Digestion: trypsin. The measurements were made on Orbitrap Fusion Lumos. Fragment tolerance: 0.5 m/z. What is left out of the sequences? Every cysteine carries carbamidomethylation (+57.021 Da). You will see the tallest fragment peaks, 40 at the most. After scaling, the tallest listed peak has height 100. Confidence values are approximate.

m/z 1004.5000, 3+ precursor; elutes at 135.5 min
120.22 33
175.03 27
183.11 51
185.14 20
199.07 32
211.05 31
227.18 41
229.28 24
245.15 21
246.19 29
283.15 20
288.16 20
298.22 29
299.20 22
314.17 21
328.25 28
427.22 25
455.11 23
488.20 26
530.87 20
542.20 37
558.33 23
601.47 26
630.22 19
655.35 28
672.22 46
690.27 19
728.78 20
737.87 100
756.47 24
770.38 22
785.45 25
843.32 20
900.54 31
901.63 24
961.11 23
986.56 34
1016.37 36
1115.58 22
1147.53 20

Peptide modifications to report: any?
No modification to report.

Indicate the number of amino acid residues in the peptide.
Length: 26 residues.

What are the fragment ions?
175.03	y1+
246.19	y2+
488.20	y4+
601.47	y5+
672.22	y6+
785.45	y7+
900.54	y8+
530.87	y9++
1147.53	y10+
737.87	y13++
843.32	y15++
1016.37	b8+
1115.58	b9+
558.33	b9++
728.78	y13-H2O++
298.22	b2-H2O+
427.22	b3-H2O+
542.20	b4-H2O+
770.38	b6-H2O+
288.16	a2+
655.35	y6-NH3+ or b5-H2O+

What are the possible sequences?
EWEDLDIDVVIPIPETSCDIALEIAR, 99%

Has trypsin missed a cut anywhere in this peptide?
None present.

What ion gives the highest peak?
The ion y13++ accounts for m/z 737.87: the last 13 residues (PETSCDIALEIAR), charge 2+.